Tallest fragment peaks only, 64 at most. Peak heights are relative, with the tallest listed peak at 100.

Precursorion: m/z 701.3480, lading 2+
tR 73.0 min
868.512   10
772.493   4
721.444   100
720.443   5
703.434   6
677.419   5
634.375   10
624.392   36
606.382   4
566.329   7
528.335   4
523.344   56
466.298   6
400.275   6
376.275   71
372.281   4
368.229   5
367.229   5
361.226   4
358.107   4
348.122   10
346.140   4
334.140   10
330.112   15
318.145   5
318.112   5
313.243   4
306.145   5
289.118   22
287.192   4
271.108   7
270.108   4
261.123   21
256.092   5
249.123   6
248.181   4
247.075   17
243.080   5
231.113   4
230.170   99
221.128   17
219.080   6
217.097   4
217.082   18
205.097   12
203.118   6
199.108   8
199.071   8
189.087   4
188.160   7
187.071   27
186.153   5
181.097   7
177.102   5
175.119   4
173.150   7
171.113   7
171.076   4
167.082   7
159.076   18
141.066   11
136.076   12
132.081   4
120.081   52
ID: GEMDTFPTFK[TMT6plex] 0.99
PTMs: a TMT 6/10/11-plex tag on K10 | Molecular formula: C61[13C]4H97N12[15N]O19S | Calculated mass: 1400.6849 Da | Precursor error: -2.5 ppm | Explained intensity: 70% | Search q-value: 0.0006 | Protein's organism: Mus musculus | Precursor neutral mass: 1400.681 Da
Labelled peaks: 120.081 imm F, 159.076 a2, 171.113 internal PT-28, 181.097 internal PT-18, 187.071 b2, 189.087 internal DT-28, 199.071 internal DT-18, 199.108 internal PT, 217.082 internal DT, 219.080 internal MD-28, 221.128 internal TF-28, 230.170 tag ion, 231.113 internal TF-18, 247.075 internal MD, 249.123 internal TF, 318.112 b3, 330.112 internal MDT-18, 348.122 internal MDT, 376.275 y1, 523.344 y2, 606.382 y3-18, 624.392 y3, 703.434 y4-18, 721.444 y4, 868.512 y5

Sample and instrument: Organism of origin: Mus musculus. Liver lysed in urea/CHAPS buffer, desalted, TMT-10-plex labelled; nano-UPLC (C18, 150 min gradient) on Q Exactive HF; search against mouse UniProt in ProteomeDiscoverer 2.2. Recorded for this sample: material: liver. The digesting enzyme was trypsin. Acquired on Q Exactive HF.